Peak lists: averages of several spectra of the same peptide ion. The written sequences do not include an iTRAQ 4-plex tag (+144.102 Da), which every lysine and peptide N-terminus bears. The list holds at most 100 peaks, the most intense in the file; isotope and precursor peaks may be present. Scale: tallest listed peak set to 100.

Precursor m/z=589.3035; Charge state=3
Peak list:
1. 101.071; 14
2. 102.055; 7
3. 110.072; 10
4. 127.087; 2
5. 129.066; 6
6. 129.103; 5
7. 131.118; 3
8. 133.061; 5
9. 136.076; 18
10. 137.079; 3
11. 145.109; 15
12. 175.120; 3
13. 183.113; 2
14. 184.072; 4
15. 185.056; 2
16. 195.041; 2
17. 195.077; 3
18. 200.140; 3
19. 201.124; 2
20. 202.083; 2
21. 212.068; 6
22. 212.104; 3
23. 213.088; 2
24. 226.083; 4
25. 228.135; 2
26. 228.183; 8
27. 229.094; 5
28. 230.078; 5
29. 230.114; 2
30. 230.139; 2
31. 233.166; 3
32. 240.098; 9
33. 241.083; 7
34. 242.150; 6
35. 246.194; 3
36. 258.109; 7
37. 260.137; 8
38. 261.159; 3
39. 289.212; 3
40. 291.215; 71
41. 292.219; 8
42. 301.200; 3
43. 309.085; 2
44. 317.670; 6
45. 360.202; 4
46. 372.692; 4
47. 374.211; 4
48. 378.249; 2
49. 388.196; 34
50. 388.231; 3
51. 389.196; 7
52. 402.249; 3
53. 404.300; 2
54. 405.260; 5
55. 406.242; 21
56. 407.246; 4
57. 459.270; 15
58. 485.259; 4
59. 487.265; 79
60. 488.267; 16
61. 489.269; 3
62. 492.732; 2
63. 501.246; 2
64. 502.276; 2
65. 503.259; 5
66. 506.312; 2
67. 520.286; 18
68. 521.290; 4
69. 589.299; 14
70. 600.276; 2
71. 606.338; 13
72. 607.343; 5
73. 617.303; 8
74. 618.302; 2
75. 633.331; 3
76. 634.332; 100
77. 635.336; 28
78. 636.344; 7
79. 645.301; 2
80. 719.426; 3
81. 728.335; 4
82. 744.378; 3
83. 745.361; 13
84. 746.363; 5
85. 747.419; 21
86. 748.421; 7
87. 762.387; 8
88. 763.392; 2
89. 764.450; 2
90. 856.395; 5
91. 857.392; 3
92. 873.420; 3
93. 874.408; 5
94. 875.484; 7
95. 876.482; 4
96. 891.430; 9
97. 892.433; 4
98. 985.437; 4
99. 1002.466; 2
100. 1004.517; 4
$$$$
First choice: DQVFLQEQNNDK
P(correct): 0.99
Modifications: only the fixed ones
Monoisotopic mass: 1764.8886 Da
Share of listed intensity explained: 81%
Order taken from the database: none
Assigned peaks:
291.215	y1
406.242	y2
520.286	y3
317.670	y4++
762.387	y5
891.430	y6
260.137	b1
388.196	b2
487.265	b3
634.332	b4
747.419	b5
875.484	b6
1004.517	b7
388.231	y2-H2O
502.276	y3-H2O
503.259	y3-NH3
744.378	y5-H2O
745.361	y5-NH3
372.692	y5-H2O++
873.420	y6-H2O
874.408	y6-NH3
1002.466	y7-NH3
501.246	y7-H2O++
617.303	b4-NH3
360.202	a2
459.270	a3
606.338	a4
719.426	a5
589.299	prec+++
200.140	int(QV-CO)
202.083	int(ND-CO)
228.135	int(QV)
229.094	int(NN)
230.078	int(ND)
230.114	int(QE-CO)
233.166	int(FL-CO)
240.098	int(QE-H2O)
242.150	int(LQ)
258.109	int(QE)
261.159	int(FL)
101.071	Imm-Q
102.055	Imm-E
145.109	cleaved tag
292.219	y1 isotope
389.196	b2 isotope
407.246	y2 isotope
488.267	b3 isotope
489.269	b3 2nd isotope
521.290	y3 isotope
607.343	a4 isotope
618.302	b4-NH3 isotope
635.336	b4 isotope
636.344	b4 2nd isotope
746.363	y5-NH3 isotope
748.421	b5 isotope
763.392	y5 isotope
876.482	b6 isotope
892.433	y6 isotope

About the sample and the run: Species: Plasmodium falciparum. The spectra were recorded with HCD fragmentation.